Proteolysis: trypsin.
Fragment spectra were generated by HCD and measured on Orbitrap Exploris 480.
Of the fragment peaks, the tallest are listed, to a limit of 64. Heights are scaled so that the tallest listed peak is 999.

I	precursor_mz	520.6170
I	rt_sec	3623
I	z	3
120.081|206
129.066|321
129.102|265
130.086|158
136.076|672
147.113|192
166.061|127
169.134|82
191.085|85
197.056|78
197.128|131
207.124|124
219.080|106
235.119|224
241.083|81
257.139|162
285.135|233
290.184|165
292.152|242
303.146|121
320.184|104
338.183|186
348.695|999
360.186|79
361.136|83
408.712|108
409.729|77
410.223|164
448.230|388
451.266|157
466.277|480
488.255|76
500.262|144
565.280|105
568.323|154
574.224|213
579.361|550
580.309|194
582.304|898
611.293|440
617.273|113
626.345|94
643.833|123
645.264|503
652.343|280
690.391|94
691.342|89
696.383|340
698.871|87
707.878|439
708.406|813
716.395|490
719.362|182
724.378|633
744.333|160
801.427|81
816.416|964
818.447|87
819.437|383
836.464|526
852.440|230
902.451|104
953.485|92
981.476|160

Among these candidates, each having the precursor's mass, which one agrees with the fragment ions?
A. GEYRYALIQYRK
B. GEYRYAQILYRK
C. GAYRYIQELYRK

Candidate C. b and y ions with a match: 2 for A, 5 for B and 13 for C.

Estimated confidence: 99%
Peaks accounted for: y1 = 147.113, y3 = 466.277, y4 = 579.361, y4++ = 290.184, y5 = 708.406, y6 = 836.464, y10++ = 716.395, b2 = 129.066, b4 = 448.230, b5 = 611.293, b6 = 724.378, b7 = 852.440, b8 = 981.476, y1-H2O = 129.102, y1-NH3 = 130.086, y5-H2O = 690.391, y6-H2O = 818.447, y6-NH3 = 819.437, y6-H2O++ = 409.729, y6-NH3++ = 410.223, y9-NH3++ = 626.345, y10-NH3++ = 707.878, a6 = 696.383, a8 = 953.485, imm Y = 136.076